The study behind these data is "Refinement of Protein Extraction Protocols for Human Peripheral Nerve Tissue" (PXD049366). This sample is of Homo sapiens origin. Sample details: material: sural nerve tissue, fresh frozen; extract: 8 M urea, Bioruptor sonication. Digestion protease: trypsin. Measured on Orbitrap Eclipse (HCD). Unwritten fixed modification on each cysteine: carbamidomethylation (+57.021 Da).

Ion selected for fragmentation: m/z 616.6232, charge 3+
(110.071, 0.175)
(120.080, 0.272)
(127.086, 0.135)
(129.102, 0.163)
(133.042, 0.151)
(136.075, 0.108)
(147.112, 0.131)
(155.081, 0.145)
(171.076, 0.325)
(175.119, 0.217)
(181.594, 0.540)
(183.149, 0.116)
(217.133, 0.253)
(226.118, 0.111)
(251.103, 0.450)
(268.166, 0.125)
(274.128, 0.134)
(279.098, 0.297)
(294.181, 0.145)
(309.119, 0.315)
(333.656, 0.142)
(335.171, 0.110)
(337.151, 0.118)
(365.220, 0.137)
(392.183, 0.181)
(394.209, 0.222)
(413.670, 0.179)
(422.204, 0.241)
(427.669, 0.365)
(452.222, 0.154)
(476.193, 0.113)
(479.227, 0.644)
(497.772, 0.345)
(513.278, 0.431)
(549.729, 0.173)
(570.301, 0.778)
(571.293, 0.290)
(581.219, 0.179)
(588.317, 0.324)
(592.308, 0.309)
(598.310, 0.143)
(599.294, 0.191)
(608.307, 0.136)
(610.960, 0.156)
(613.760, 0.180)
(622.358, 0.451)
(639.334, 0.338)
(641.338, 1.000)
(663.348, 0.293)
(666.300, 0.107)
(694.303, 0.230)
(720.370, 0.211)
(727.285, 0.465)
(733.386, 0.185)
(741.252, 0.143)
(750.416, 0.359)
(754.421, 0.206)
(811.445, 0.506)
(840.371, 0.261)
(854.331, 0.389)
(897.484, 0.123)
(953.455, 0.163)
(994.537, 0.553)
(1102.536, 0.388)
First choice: GPHCEICPFQGTVAFK
Estimated probability: 99%
PTMs: only the fixed ones | Formula: C82H122N22O23S2 | Calculated monoisotopic mass: 1846.8495 Da | Protein match: Fibrillin-1 (FBN1, P35555) | Position in protein: 2372-2387 | Organism: Homo sapiens | Order taken from the database: G1-P2, H3-E5, G11-V13
Peak identities:
imm(H)	110.071
imm(F)	120.080
a2	127.086
y1-H2O	129.102
imm(C(cam))	133.042
y1	147.112
b2	155.081
b3-H2O	274.128
y2	294.181
y3	365.220
b7^2	427.669
b8^2	476.193
y9^2	497.772
b9^2	549.729
b5	581.219
b10^2	613.760
y6	622.358
a6	666.300
b6	694.303
y7-NH3	733.386
y7	750.416
b7	854.331
y8	897.484
y9	994.537